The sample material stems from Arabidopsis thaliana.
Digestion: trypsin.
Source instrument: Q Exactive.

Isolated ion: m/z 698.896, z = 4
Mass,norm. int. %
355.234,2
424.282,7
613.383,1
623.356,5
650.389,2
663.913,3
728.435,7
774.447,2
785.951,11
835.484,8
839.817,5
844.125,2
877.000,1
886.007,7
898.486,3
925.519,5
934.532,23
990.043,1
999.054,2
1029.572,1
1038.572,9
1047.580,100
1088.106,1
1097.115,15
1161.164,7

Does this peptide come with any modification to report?
Modifications to report: none.

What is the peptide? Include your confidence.
FQPVKVPEPTVDETIQILKGLRER
Match confidence: confident, 99%
Other candidates: n/a

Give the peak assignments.
y11(2+) at 663.913; y12(2+) at 728.435; y13(2+) at 785.951; y14(2+) at 835.484; y15(2+) at 886.007; y16(2+) at 934.532; y16(3+) at 623.356; y17(2+) at 999.054; y18(2+) at 1047.580; y19(2+) at 1097.115; y20(2+) at 1161.164; y20(3+) at 774.447; y22(3+) at 839.817; b8 at 925.519; y15-18(2+) at 877.000; y17-18(2+) at 990.043; y18-18(2+) at 1038.572; y19-18(2+) at 1088.106; int IQI at 355.234; int PVKVPE at 650.389